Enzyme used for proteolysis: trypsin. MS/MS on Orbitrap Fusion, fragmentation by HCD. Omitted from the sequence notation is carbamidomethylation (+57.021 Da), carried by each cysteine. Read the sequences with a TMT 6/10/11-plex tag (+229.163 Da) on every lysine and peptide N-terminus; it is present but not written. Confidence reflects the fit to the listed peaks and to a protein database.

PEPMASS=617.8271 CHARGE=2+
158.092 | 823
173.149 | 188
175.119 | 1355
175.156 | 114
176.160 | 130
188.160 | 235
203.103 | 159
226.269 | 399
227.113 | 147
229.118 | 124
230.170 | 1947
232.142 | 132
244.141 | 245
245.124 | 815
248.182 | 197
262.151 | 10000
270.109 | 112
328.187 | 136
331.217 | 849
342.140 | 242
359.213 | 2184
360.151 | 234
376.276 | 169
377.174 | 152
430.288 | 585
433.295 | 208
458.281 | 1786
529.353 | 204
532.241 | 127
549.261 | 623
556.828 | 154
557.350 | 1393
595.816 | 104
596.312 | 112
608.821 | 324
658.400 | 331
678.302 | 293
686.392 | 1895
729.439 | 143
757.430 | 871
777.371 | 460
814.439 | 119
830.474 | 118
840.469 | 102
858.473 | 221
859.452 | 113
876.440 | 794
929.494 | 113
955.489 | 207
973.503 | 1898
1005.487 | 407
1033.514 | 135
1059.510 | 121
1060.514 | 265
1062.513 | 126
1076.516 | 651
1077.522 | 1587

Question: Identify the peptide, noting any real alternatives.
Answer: EVVEATDSR
Confidence: almost certain, 99%

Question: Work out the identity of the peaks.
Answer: {"158.092": "y1-NH3", "175.119": "y1", "229.118": "internal-VE", "230.170": "intact tag", "244.141": "y2-H2O", "245.124": "y2-NH3", "262.151": "y2", "328.187": "internal-VVE", "331.217": "a1", "359.213": "b1", "360.151": "y3-NH3", "377.174": "y3", "430.288": "a2", "458.281": "b2", "529.353": "a3", "532.241": "y5-NH3", "549.261": "y5", "557.350": "b3", "608.821": "prec-H2O^2", "658.400": "a4", "678.302": "y6", "686.392": "b4", "729.439": "a5", "757.430": "b5", "777.371": "y7", "840.469": "b6-H2O", "858.473": "b6", "876.440": "y8", "955.489": "b7-H2O", "973.503": "b7"}

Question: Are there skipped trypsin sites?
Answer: None present.

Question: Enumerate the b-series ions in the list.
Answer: b1, b2, b3, b4, b5, b6 and b7.